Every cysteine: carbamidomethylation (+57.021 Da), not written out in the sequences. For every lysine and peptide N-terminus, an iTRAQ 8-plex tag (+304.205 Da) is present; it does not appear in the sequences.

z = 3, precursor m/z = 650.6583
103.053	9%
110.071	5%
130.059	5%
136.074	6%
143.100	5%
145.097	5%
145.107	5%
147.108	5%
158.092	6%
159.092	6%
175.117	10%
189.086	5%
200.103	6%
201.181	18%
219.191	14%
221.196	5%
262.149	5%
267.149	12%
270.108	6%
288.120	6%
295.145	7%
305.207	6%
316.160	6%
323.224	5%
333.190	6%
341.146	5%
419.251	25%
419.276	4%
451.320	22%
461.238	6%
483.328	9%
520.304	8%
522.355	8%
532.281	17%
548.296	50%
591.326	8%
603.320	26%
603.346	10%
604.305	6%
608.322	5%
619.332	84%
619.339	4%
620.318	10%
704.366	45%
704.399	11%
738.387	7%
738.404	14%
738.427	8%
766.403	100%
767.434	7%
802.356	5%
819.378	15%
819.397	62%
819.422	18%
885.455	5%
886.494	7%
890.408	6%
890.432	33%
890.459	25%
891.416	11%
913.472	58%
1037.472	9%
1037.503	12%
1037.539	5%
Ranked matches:
- NEAFFFAN[+0.9840]TAAQASR (0.99)
Monoisotopic mass: 1948.9586 Da
Error: -2.8 ppm
Matched intensity: 65%
Cleavages seen: 14 of 14
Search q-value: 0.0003
Protein: 5-methyltetrahydropteroyltriglutamate--homocysteine S-methyltransferase (Ahy_B06g084100, A0A444YR86)
Protein's organism: Arachis hypogaea
Observed mass: 1948.953 Da
Explained peaks: 158.09 (y1-NH3) | 175.12 (y1) | 200.10 (internal AQ) | 262.15 (y2) | 267.15 (internal FF-CO) | 270.11 (internal AN[+0.9840]T-H2O) | 288.12 (internal AN[+0.9840]T) | 295.15 (internal FF) | 316.16 (y3-NH3) | 333.19 (y3) | 419.25 (b1) | 461.24 (y4) | 520.30 (a2) | 532.28 (y5) | 548.30 (b2) | 603.32 (y6) | 619.33 (b3) | 704.37 (y7) | 738.40 (a4) | 766.40 (b4) | 802.36 (y8-NH3) | 819.40 (y8) | 890.43 (y9) | 913.47 (b5) | 1037.50 (y10)

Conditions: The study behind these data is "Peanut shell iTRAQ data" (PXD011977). Sample origin: Arachis hypogaea. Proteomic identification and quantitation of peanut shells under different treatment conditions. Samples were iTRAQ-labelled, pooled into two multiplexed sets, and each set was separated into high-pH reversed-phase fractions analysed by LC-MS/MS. Recorded for this sample: run type: fraction series; material: shell; extract: high-pH reversed-phase peptide fraction; itraq channels: mixed treatment conditions. Protease used: trypsin. MS used: TripleTOF 5600.